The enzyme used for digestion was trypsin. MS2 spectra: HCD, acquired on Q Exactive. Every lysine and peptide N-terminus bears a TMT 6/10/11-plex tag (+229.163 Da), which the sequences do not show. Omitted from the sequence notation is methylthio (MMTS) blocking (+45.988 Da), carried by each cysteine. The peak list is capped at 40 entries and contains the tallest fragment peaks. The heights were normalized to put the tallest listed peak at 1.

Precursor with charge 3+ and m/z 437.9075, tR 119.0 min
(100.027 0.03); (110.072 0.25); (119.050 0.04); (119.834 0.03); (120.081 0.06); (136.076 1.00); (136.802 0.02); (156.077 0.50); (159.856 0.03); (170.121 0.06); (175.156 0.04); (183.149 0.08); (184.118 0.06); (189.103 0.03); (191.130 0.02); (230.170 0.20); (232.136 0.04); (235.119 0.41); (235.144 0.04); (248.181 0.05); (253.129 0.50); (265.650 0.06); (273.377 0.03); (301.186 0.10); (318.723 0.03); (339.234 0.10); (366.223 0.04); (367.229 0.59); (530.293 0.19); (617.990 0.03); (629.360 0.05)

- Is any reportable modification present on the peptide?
  No, none.

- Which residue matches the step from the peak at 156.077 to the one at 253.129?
  Spacing 97.052 -> proline (P), residue mass 97.053.

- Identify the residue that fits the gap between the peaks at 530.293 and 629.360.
  The spacing of 99.067 matches valine (V), whose residue mass is 99.068.

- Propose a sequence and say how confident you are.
  HYVYGPIPH (almost certain)

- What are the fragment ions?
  {"immonium H": 110.072, "immonium Y": 136.076, "y1": 156.077, "b1^2": 184.118, "intact tag": 230.170, "y4^2": 232.136, "y2-18": 235.119, "y2": 253.129, "b2^2": 265.650, "a1": 339.234, "b1": 367.229, "b2": 530.293, "b3": 629.360}

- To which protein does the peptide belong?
  Cytochrome c oxidase subunit 4 isoform 1, mitochondrial (COX4I1, Q9TTT8), residues 123 to 131.

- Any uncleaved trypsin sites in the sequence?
  No.

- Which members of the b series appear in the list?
  b1, b2 and b3.

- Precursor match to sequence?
  The m/z calculates to 437.9064, so the error is +2.5 ppm.